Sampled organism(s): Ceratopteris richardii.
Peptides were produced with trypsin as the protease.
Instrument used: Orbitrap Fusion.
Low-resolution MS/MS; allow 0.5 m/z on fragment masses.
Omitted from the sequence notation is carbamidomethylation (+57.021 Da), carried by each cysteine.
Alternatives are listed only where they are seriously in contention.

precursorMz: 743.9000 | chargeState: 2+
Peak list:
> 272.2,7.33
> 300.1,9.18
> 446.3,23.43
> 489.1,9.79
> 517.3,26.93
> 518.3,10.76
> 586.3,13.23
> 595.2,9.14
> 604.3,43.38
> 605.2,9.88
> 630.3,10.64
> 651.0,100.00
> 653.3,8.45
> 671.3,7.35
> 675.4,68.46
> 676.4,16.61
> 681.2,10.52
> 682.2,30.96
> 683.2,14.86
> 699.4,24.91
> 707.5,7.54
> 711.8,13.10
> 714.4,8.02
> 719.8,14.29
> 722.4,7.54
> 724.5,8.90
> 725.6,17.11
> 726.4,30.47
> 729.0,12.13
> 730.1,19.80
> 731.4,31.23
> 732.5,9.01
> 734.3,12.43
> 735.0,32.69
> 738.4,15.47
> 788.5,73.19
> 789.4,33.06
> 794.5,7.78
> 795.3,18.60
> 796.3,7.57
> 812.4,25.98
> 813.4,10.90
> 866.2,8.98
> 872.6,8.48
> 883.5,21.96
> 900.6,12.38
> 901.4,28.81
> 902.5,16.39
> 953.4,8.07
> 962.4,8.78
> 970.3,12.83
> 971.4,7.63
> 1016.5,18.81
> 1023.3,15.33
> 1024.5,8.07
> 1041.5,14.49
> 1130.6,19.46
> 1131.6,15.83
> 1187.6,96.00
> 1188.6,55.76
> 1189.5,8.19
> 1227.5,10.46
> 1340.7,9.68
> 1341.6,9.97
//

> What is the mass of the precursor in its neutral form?
1485.785 Da, where the mass equals 2 times (m/z − 1.00728).

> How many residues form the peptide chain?
The peptide is 14 residues long.

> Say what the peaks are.
y_12++ = 651.0, y_11 = 1187.6, y_7 = 788.5, y_6 = 675.4, y_11 iso1 = 1188.6, y_5 = 604.3, y_7 iso1 = 789.4, p-H2O++ = 735.0, y_8 = 901.4, y_4 = 517.3, b_8 = 812.4, b_7 = 699.4, y_3 = 446.3, b_9 = 883.5, y_10 = 1130.6, y_9 = 1016.5, b_8-NH3 = 795.3, y_6 iso1 = 676.4, y_8 iso1 = 902.5, y_10 iso1 = 1131.6, b_11 = 1041.5, b_6 or y_5-H2O = 586.3, b_10 = 970.3, b_8 iso1 = 813.4, y_4 iso1 = 518.3, b_12 = 1227.5, b_13 iso1 = 1341.6, y_5 iso1 = 605.2, b_13 = 1340.7, b_3 = 300.1, b_10-NH3 = 953.4, b_8-H2O = 794.5, b_10 iso1 = 971.4, b_8-NH3 iso1 = 796.3, a_7 = 671.3, a_3 = 272.2

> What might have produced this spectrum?
DAIGNDIIASAWLK
How sure: 99%

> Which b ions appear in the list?
b3, b7, b8, b9, b10, b11, b12 and b13.

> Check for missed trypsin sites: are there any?
None present.

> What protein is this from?
plastoquinol--plastocyanin reductase (KP509_17G073200, A0A8T2SX96), residues 110 to 123.

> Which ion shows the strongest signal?
m/z 651.0 = y_12++; the last 12 residues (IGNDIIASAWLK), charge 2+.